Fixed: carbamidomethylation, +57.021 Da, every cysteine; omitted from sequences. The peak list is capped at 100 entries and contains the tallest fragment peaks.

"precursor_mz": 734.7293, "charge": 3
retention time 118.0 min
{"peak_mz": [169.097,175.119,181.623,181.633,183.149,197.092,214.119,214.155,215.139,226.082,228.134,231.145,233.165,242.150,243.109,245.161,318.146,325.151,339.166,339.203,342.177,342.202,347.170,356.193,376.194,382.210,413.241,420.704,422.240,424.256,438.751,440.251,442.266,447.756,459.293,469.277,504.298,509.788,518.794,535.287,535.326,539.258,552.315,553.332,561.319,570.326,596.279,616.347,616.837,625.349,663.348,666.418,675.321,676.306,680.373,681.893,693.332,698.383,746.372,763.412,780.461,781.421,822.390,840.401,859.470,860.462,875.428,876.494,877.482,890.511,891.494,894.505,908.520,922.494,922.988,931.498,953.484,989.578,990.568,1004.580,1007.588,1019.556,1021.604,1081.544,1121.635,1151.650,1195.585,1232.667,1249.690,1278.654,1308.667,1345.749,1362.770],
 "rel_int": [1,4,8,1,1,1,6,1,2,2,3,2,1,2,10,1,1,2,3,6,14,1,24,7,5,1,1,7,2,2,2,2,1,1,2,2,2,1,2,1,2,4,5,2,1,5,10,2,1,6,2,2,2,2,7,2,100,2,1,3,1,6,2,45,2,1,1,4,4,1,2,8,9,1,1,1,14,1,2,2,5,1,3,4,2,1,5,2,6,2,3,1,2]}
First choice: VNQPLQTILNQLFPGYGSGR, probability 99%
Chemical formula: C99H156N28O29
Theoretical neutral mass: 2201.1593 Da
Precursor error: +3.1 ppm
Explained intensity: 80%
Precursor neutral mass: 2201.166 Da
Annotation: 175.119 -> y1; 376.194 -> y4; 539.258 -> y5; 596.279 -> y6; 693.332 -> y7; 347.170 -> y7^2; 840.401 -> y8; 420.704 -> y8^2; 953.484 -> y9; 1081.544 -> y10; 1195.585 -> y11; 1308.667 -> y12; 214.119 -> b2; 342.177 -> b3; 552.315 -> b5; 680.373 -> b6; 781.421 -> b7; 894.505 -> b8; 1007.588 -> b9; 1121.635 -> b10; 1249.690 -> b11; 1362.770 -> b12; 675.321 -> y7-H2O; 676.306 -> y7-NH3; 822.390 -> y8-H2O; 922.494 -> y17-NH3^2; 197.092 -> b2-NH3; 325.151 -> b3-NH3; 535.287 -> b5-NH3; 663.348 -> b6-NH3; 763.412 -> b7-H2O; 876.494 -> b8-H2O; 877.482 -> b8-NH3; 989.578 -> b9-H2O; 990.568 -> b9-NH3; 1232.667 -> b11-NH3; 1345.749 -> b12-NH3; 214.155 -> LQ-CO internal; 215.139 -> TI internal; 228.134 -> LN internal; 242.150 -> LQ internal; 243.109 -> NQ internal; 318.146 -> PGY internal; 339.203 -> QPL internal; 356.193 -> LNQ internal; 440.251 -> PLQT internal; 442.266 -> TILN internal; 469.277 -> ILNQ internal; 553.332 -> PLQTI internal; 666.418 -> PLQTIL internal; 922.988 -> y17-NH3^2 iso1

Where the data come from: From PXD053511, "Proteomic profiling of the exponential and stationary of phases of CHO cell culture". This one is from Cricetulus griseus. The enzyme used for digestion was trypsin. The spectra come from Orbitrap Eclipse, and fragmentation was by HCD.